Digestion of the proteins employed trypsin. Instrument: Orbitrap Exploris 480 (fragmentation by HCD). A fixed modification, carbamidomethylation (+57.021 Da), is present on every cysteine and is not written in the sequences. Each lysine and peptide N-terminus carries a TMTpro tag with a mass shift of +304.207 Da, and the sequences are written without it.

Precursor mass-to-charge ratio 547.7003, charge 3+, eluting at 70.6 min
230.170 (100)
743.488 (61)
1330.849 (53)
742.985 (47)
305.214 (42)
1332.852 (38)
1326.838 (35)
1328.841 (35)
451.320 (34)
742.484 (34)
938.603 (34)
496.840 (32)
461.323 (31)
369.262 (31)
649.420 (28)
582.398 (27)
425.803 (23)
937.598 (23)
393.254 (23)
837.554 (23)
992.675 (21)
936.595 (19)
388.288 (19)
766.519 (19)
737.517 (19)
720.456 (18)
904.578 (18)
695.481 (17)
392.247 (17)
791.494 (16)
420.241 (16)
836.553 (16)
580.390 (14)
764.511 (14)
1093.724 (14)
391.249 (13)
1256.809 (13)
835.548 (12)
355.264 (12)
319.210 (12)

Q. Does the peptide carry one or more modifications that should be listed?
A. No modification to report.

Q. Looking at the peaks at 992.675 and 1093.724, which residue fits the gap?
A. A residue mass of 101.048, that of threonine (T), matches the observed gap of 101.049.

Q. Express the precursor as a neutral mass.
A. A neutral mass of 1640.079 Da follows from (m/z − 1.00728) × 3.

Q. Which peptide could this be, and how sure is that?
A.
  KLAATPK (prob. 99%)

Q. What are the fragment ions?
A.
305.214: whole tag
451.320: y(1)
496.840: b(4)++
461.323: b(3)++
369.262: b(1)++
649.420: y(3)
425.803: b(2)++
992.675: b(4)
737.517: b(1)
720.456: y(4)
904.578: y(6)
791.494: y(5)
1093.724: b(5)